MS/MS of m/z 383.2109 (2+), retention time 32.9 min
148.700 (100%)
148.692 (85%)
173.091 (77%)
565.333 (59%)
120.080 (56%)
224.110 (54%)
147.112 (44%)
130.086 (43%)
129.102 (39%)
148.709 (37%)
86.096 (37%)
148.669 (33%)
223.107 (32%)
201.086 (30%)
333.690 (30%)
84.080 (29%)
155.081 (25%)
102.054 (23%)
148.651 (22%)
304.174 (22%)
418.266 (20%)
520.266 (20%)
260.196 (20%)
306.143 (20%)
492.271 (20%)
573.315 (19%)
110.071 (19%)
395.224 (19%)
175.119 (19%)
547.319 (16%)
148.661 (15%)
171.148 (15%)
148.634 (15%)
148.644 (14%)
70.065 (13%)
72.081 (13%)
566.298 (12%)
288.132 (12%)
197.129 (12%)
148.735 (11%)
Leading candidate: AEFGTLK
How sure: fairly confident, 95%
Competing matches: -
PTMs: none
Protein's organism: Homo sapiens
Cleavage: one end was not made by the enzyme
Order not shown by the fragments: A1-E2, G4-T5
Annotated peaks:
m/z 173.091: a2
m/z 565.333: y5
m/z 120.080: imm(F)
m/z 147.112: y1
m/z 130.086: y1-NH3
m/z 129.102: y1-H2O
m/z 86.096: imm(L/I)
m/z 201.086: b2
m/z 84.080: imm(K-NH3)
m/z 102.054: imm(E)
m/z 418.266: y4
m/z 260.196: y2
m/z 306.143: int FGT
m/z 547.319: y5-H2O
m/z 288.132: int FGT-H2O

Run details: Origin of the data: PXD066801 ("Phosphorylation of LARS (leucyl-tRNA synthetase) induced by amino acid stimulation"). The material is from Homo sapiens. The study asks which post-translational modifications leucyl-tRNA synthetase (LARS) acquires when cells are stimulated with amino acids, linked to its lysosomal, mTORC1-activating role. FLAG-tagged LARS expressed in HEK293T cells was affinity-purified after 24 h amino acid starvation or after 1 h amino acid restimulation, and the LARS gel band was analysed for phosphorylation. Sample conditions: strain: HEK293T; material: cells; genotype: overexpression of FLAG-tagged LARS; extract: anti-FLAG affinity purification, in-gel digest of LARS band. The digest was prepared with trypsin. The instrument was Orbitrap Eclipse.